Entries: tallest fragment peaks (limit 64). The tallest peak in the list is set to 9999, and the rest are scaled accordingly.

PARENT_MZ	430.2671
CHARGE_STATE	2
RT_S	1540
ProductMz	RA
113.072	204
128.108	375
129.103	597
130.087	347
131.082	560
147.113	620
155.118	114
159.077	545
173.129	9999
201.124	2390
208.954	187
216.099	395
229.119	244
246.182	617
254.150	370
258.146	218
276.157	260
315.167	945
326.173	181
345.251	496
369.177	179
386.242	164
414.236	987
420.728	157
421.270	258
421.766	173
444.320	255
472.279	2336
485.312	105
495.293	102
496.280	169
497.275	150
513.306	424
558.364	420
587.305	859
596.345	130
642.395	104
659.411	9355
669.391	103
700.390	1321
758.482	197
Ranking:
1. TVTNVVVK | high, 99%
Theoretical neutral mass: 858.5175 Da
Mass error: +2.5 ppm
Backbone bonds with an ion: 7 of 7
Protein match: Carboxypeptidase D (CPD, O75976)
Position in protein: 441-448
Organism: Homo sapiens
Measured neutral mass: 858.520 Da
Order not fixed by the main ion series: none
Peak identities: y1-H2O at 129.103, y1-NH3 at 130.087, y1 at 147.113, a2 at 173.129, b2 at 201.124, int(TN) at 216.099, y2 at 246.182, int(VTN) at 315.167, y3 at 345.251, int(VTNV) at 414.236, y4 at 444.320, b5-H2O at 497.275, y5 at 558.364, b6-H2O at 596.345, y6 at 659.411, y7 at 758.482

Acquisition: Material from Homo sapiens was analysed. The spectra were recorded with HCD fragmentation.